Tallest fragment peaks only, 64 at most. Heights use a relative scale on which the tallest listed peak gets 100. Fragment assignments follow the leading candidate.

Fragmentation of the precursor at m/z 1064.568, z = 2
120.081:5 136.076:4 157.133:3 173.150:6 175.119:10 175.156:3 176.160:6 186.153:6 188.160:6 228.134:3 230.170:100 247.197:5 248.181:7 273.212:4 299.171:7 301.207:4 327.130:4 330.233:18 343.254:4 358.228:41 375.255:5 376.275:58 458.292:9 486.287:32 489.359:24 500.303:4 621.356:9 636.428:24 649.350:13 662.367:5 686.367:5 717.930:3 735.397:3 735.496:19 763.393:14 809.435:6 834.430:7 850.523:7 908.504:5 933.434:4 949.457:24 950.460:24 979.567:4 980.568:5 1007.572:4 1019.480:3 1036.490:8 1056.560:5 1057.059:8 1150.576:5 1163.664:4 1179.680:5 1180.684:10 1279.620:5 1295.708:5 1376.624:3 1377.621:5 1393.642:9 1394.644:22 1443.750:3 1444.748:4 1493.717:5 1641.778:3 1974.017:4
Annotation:
ion	m/z
y1	376.275
y2	489.359
y3	636.428
y4	735.496
y5	850.523
y6	979.567
y8	1179.680
b1	358.228
b2	486.287
b3	649.350
b4	763.393
b5	834.430
b6	949.457
b7	1036.490
b10	1393.642
b10-17	1376.624
a1	330.233
a2	458.292
a3	621.356
a4	735.397
imm F	120.081
imm Y	136.076
whole tag	230.170
b6 13C	950.460
y6 13C	980.568
b10-17 13C	1377.621
Candidate peptides:
1. [TMT6plex]-QQYNADSLEDVFLK[TMT6plex]: 99%
PTMs: a TMT 6/10/11-plex tag on the N-terminus and a TMT 6/10/11-plex tag on K14; Backbone bonds with an ion: 13 of 13; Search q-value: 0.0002; Protein: Oskyddad, isoform A (osy, Q86P18); Species: Drosophila melanogaster; Measured neutral mass: 2127.121 Da; Residues the ladder does not order: none

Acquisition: Sample organism: Drosophila melanogaster. Sample details: run type: fraction series; strain: w1118; material: thorax (skeletal muscle), male; mixed conditions: age 1 week and 8 weeks; fraction: 14. The digestion used trypsin. Peptides were fragmented with HCD and the spectra were recorded on Orbitrap Fusion.